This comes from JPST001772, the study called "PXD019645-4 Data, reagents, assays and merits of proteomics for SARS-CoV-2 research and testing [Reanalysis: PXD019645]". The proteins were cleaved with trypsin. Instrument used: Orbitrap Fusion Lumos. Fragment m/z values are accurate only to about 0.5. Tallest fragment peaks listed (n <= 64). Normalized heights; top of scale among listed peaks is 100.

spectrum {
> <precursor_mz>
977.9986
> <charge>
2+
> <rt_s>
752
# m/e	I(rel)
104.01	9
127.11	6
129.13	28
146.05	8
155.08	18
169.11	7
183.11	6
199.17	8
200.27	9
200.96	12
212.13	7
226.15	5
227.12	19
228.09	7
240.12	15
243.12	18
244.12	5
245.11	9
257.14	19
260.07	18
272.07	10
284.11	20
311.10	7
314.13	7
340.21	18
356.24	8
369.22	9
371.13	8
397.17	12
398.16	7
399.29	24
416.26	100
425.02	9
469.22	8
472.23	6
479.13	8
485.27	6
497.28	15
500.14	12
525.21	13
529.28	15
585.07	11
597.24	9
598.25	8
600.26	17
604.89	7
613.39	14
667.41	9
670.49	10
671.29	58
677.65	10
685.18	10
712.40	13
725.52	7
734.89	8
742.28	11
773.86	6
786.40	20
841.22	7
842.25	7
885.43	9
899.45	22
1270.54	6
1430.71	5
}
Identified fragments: 169.11 -> b2-NH3, 245.11 -> y2-NH3, 416.26 -> y4, 497.28 -> a5, 525.21 -> b5, 529.28 -> y5, 600.26 -> y6, 667.41 -> b6-H2O, 671.29 -> y7, 685.18 -> b6, 786.40 -> y8, 885.43 -> y16²⁺, 899.45 -> y9 or a8, 1270.54 -> y12, 1430.71 -> y13
Ranked matches:
#1 KGPELC[+57.0215]LEELDAAIPGSR (very strong)
Modifications: carbamidomethylation on C6
Mass error: -0.2 ppm
Matched intensity: 38%
Cleavages seen: 8 of 17
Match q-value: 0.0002
Measured neutral mass: 1953.983 Da
Order taken from the database: K1-G2, P3-L5, L7-L10, P15-R18